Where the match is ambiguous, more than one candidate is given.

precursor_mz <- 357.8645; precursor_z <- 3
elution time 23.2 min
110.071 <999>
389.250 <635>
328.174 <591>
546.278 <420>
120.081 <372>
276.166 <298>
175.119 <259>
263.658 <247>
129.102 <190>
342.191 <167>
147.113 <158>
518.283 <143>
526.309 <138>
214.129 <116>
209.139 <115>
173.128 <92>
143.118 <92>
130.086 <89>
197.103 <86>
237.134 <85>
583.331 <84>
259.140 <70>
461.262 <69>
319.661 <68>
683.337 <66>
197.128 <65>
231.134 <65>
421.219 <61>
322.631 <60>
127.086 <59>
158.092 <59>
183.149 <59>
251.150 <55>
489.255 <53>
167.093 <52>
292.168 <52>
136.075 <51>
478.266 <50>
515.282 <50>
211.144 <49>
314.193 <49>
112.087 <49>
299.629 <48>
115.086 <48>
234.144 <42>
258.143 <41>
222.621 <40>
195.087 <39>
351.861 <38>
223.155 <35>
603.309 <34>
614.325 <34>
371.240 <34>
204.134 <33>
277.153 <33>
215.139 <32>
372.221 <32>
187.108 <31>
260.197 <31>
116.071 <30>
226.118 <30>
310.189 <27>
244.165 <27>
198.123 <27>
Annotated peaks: y1 (175.119), y2 (276.166), y3 (389.250), y4 (526.309), y4 2+ (263.658), y5 (583.331), y5 2+ (292.168), b2 (214.129), b3 (342.191), b4 (489.255), b5 (546.278), b6 (683.337), y1-NH3 (158.092), y2-NH3 (259.140), y3-H2O (371.240), y3-NH3 (372.221), y7-NH3 2+ (421.219), b2-NH3 (197.103), a3 (314.193), a4 (461.262), a5 (518.283), parent-H2O 3+ (351.861), int(GH-CO) (167.093), int(GH) (195.087), int(LT-H2O) (197.128), int(LT) (215.139), int(HL-CO) (223.155), int(HL) (251.150), Imm-H (110.071), Imm-R-NH3 (112.087), Imm-F (120.081)
Proposed sequence: GRQFGHLTR (99%)
PTMs: none
Elemental formula: C46H74N18O12
Monoisotopic mass: 1070.5734 Da
Mass error: -1.6 ppm
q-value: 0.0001
Measured neutral mass: 1070.572 Da
Residues the ladder does not order: G1-R2

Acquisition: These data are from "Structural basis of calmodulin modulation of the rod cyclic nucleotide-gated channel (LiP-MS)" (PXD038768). Sample source (organism): Bos taurus. The sample: material: rod outer segment membranes. Enzyme used for proteolysis: trypsin. The fragmentation method was HCD, and the measurements were made on Orbitrap Exploris 480.